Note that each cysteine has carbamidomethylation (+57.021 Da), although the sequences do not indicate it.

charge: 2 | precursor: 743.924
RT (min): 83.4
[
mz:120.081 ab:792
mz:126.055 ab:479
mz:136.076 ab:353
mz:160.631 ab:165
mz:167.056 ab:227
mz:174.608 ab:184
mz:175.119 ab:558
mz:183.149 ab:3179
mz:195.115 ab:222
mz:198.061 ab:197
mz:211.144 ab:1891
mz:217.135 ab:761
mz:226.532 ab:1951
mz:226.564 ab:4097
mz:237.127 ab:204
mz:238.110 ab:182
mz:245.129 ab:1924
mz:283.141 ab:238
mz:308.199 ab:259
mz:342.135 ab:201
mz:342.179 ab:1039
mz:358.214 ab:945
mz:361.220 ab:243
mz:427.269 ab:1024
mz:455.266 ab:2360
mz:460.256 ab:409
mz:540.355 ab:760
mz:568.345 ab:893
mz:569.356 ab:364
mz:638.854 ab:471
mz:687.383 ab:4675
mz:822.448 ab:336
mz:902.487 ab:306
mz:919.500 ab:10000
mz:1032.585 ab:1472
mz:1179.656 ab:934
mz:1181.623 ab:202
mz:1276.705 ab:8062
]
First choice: LPPFLPGQYISVR
Confidence: firm
Molecular formula: C72H111N17O17
Monoisotopic mass: 1485.8344 Da
Bond coverage: 8 of 12
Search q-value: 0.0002
From protein: nitric oxide dioxygenase (FOMPIDRAFT_1133164, S8DUY9)
Observed mass: 1485.833 Da
Order not shown by the fragments: G7-I10, S11-V12
Labelled peaks:
[
mz:120.081 ab:792 = Imm-F
mz:126.055 ab:479 = ?
mz:136.076 ab:353 = Imm-Y
mz:160.631 ab:165 = ?
mz:167.056 ab:227 = ?
mz:174.608 ab:184 = ?
mz:175.119 ab:558 = y1
mz:183.149 ab:3179 = a2
mz:195.115 ab:222 = ?
mz:198.061 ab:197 = ?
mz:211.144 ab:1891 = b2
mz:217.135 ab:761 = int(PF-CO)
mz:226.532 ab:1951 = ?
mz:226.564 ab:4097 = ?
mz:237.127 ab:204 = ?
mz:238.110 ab:182 = ?
mz:245.129 ab:1924 = int(PF)
mz:283.141 ab:238 = int(PGQ)
mz:308.199 ab:259 = b3
mz:342.135 ab:201 = ?
mz:342.179 ab:1039 = int(PPF)
mz:358.214 ab:945 = int(PFL)
mz:361.220 ab:243 = y3
mz:427.269 ab:1024 = a4
mz:455.266 ab:2360 = b4
mz:460.256 ab:409 = y8++
mz:540.355 ab:760 = a5
mz:568.345 ab:893 = b5
mz:569.356 ab:364 = ?
mz:638.854 ab:471 = y11++
mz:687.383 ab:4675 = y12++
mz:822.448 ab:336 = y7
mz:902.487 ab:306 = ?
mz:919.500 ab:10000 = y8
mz:1032.585 ab:1472 = y9
mz:1179.656 ab:934 = y10
mz:1181.623 ab:202 = ?
mz:1276.705 ab:8062 = y11
]

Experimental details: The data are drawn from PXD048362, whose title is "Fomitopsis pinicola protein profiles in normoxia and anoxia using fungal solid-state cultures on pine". The sample was taken from Fomitopsis pinicola. Cleaved with trypsin. Data acquired on Orbitrap Exploris 480.